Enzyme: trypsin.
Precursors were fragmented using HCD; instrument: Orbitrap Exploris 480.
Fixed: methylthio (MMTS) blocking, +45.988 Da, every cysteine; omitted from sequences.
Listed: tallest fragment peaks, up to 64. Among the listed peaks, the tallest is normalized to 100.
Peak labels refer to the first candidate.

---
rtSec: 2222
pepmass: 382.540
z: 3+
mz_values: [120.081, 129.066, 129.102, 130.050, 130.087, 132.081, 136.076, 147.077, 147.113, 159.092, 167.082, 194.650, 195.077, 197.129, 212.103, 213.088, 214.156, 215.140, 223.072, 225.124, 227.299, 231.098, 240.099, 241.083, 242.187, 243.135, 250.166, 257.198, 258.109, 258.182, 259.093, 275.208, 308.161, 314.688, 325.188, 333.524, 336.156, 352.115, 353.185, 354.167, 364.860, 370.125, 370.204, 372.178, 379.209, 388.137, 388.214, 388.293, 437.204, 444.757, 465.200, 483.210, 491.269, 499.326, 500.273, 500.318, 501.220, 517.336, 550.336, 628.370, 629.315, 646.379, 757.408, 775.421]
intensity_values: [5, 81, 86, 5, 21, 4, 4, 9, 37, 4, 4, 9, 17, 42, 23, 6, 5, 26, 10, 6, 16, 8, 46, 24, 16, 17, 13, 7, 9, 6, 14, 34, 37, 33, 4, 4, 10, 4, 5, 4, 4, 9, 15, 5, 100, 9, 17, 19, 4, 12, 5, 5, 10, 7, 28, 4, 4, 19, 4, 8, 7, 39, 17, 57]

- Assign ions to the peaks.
  379.209,y6-H2O(2+)
129.102,y1-H2O
775.421,y6
240.099,b2-H2O
646.379,y5
147.113,y1
275.208,y2
314.688,y5-H2O(2+)
500.273,y8-NH3(2+)
215.140,int. IE-CO
241.083,b2-NH3
130.087,y1-NH3
517.336,y4
388.293,y3
243.135,int. IE
757.408,y6-H2O
388.214,y6(2+)
242.187,int. LK
259.093,int. EE
250.166,y4-H2O(2+)
444.757,y7(2+)
388.137,int. EEE
370.125,int. EEE-H2O
258.109,b2
194.650,y3(2+)
231.098,int. EE-CO
628.370,y5-H2O
499.326,y4-H2O
257.198,y2-H2O
225.124,int. IE-H2O
258.182,y2-NH3
353.185,b3-H2O
483.210,b4-NH3
372.178,int. IEE
354.167,b3-NH3
501.220,int. IEEE

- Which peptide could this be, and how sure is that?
  EQIEEELKK
Conf.: 99%

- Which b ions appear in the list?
  b2.

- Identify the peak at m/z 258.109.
  The ion b2 gives the peak at m/z 258.109; it corresponds to the first 2 residues (EQ), charge 1+.

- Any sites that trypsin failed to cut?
  Count: 1. Location: after K8.